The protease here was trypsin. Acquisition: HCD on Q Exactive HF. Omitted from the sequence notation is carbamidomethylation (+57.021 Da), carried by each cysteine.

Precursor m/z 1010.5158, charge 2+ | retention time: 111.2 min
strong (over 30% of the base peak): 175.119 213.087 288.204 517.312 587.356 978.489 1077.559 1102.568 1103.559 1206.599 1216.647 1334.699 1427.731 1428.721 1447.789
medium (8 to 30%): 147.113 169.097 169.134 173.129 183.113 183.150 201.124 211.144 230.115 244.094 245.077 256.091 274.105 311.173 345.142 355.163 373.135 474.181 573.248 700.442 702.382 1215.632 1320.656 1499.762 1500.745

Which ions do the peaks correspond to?
y1 +R 175.12, y2 +I 288.20, y5 +AVE 587.36, y6 +D 702.38, y8 +FE 978.49, y9 +V 1077.56, y10 +E 1206.60, y11 +K 1334.70, y12 +L 1447.79, b2 +VT 201.12, b5 +QDE 573.25, b2-H2O 183.11, b3-H2O 311.17, a2 173.13, TQ internal 230.12, QD internal 244.09, DE internal 245.08, TQD internal 345.14, QDE internal 373.14, TQDE internal 474.18

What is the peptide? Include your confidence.
VTQDELKEVFEDAVEIR, probability 99%